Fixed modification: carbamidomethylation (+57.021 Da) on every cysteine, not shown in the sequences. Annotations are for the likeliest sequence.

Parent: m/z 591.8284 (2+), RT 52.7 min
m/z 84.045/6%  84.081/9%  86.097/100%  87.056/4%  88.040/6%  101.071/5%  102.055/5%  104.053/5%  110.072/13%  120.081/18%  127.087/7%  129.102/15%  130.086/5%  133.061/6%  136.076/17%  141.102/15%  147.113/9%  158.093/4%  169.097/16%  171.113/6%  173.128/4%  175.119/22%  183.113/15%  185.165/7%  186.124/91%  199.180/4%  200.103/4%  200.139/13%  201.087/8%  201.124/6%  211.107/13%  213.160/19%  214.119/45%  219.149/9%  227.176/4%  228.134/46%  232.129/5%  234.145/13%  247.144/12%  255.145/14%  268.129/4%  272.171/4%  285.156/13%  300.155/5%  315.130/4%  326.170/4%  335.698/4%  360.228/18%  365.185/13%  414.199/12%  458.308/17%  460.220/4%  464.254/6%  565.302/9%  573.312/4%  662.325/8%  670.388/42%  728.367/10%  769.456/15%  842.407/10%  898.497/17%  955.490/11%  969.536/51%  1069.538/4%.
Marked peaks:
175.12 y(1) +R
458.31 y(4) +LVA
670.39 y(6) +PD
335.70 y(6) 2+
769.46 y(7) +V
898.50 y(8) +E
969.54 y(9) +A
214.12 b(2) +NV
285.16 b(3) +A
414.20 b(4) +E
158.09 y(1)-NH3
268.13 b(3)-NH3
87.06 a(1)
186.12 a(2)
171.11 int. VA
185.17 int. LV-CO
201.09 int. AE
213.16 int. LV
300.16 int. VAE
326.17 int. EVP
84.05 imm(E-H2O)
86.10 imm(L/I)
88.04 imm(D)
102.06 imm(E)
Best match: NVAEVPDLVAR
P(correct): 99%
Competing matches: -
Mods: none
Theoretical neutral mass: 1181.6404 Da
Precursor mass error: +1.5 ppm
Intensity explained: 55%
Backbone bonds with an ion: 6 of 10
Protein's organism: Myxococcus xanthus
Observed mass: 1181.642 Da
Order not fixed by the main ion series: N1-V2, P6-D7, L8-A10

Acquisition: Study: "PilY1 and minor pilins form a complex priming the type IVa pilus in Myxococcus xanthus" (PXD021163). Derived from Myxococcus xanthus DK 1622. Recorded for this sample: strain: DK1622 derivative. Proteins were subjected to digestion with trypsin. The instrument in this experiment was Q Exactive.